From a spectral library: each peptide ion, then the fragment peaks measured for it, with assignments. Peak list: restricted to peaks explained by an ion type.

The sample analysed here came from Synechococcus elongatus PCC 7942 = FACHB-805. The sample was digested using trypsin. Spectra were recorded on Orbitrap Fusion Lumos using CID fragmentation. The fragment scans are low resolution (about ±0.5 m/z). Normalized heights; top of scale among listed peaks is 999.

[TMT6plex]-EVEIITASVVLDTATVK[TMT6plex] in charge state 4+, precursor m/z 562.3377
376.27 [928] <y1>
475.29 [331] <y2>
536.76 [315] <b8^2>
538.53 [646] <y8^2>
576.48 [296] <y3>
577.53 [999] <b9-18^2>
586.52 [275] <b9^2>
636.06 [515] <b10^2>
692.58 [424] <b11^2>
700.43 [295] <b4>
813.50 [158] <b5>
ID confidence: confident